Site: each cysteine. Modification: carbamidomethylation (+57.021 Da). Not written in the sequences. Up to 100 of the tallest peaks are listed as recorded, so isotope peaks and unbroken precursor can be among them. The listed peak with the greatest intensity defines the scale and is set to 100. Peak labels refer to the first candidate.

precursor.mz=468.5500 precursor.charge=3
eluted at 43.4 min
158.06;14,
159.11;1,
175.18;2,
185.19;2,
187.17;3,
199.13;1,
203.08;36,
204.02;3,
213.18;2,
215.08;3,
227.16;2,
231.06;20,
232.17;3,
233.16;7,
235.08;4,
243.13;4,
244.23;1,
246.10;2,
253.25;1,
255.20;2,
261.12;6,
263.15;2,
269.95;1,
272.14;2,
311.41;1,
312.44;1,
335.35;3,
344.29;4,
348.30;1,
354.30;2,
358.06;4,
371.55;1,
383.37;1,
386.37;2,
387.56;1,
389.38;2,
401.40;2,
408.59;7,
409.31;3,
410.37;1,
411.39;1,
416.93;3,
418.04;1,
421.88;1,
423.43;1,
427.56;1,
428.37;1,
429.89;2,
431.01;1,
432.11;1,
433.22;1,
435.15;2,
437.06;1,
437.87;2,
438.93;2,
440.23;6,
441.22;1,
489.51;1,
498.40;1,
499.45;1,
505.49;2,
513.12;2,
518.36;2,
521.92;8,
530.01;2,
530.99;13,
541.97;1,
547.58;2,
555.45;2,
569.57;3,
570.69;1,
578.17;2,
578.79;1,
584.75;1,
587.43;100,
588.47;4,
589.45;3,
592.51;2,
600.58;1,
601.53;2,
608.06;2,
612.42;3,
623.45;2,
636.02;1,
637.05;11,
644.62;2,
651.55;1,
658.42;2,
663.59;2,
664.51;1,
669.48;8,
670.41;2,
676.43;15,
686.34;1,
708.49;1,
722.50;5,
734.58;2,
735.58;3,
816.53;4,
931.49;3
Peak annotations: 358.06 -> y_3, 530.99 -> y_9++, 587.43 -> y_10++, 231.06 -> b_2, 344.29 -> b_3, 931.49 -> b_8, 203.08 -> a_2
Interpretation: VMIKCDPSDQNP - 35%; NEMGHTPLDYAR - 5%
The fragments do not clearly separate these candidates.
Precursor neutral mass: 1402.628 Da

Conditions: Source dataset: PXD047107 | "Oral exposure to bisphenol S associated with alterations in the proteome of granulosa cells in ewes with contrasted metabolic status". Material from Ovis aries was analysed. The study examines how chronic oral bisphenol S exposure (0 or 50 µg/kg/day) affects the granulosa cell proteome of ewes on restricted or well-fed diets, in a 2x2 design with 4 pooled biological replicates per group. Sample details: strain: Ile-de-France; material: granulosa cells from preovulatory follicles; fraction: gel band 1. Protein digestion was performed with trypsin. Instrument = LTQ Orbitrap Velos. The fragment scans are low resolution (about ±0.5 m/z).